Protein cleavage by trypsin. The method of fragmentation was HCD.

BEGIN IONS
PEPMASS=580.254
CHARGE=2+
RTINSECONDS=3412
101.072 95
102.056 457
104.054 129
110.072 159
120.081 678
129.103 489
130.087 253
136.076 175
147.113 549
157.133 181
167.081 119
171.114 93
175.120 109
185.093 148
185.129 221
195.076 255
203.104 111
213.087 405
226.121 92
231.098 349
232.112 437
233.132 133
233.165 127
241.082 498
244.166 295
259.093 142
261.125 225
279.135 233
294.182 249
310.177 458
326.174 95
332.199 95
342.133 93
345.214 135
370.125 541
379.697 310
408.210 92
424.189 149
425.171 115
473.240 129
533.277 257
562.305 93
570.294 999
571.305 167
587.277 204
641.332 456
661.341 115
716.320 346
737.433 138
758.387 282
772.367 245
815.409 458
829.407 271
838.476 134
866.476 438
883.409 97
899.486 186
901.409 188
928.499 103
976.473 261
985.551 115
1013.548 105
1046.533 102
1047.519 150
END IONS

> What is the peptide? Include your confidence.
1) EEEMAPYYK	0.99

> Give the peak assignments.
mz,ion
570.294,y_4
147.113,y_1
370.125,b_3-H2O
241.082,b_2-H2O
129.103,y_1-H2O
310.177,y_2
102.056,a_1
641.332,y_5
231.098,a_2
130.087,y_1-NH3
772.367,y_6
901.409,y_7
136.076,Y immonium
424.189,internal PYY
259.093,b_2
473.240,y_3
104.054,M immonium
883.409,y_7-H2O